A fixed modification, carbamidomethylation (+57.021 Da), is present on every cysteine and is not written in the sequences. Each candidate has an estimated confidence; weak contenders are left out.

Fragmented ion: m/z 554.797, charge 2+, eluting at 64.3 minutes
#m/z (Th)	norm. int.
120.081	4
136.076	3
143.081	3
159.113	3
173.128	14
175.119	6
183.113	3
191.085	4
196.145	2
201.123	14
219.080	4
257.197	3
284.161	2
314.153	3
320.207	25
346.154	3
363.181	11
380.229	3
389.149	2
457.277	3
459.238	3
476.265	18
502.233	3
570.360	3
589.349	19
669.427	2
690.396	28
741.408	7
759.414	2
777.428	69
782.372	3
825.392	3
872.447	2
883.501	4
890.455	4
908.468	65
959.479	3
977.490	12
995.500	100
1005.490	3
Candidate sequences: {"ISMSTLIGMR": 0.99}
Mods: none
Calculated mass: 1107.5780 Da
Explained intensity: 82%
Observed mass: 1107.579 Da
Peaks accounted for:
173.13: a2
175.12: y1
183.11: b2-18
191.09: internal-SM-28
201.12: b2
219.08: internal-SM
314.15: b3-18
346.15: y3-17
363.18: y3
459.24: y4-17
476.27: y4
502.23: b5-18
589.35: y5
690.40: y6
759.41: y7-18
777.43: y7
890.46: y8-18
908.47: y8
977.49: y9-18
995.50: y9

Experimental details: The digest was prepared with trypsin. What were the spectra measured on? Orbitrap Exploris 480.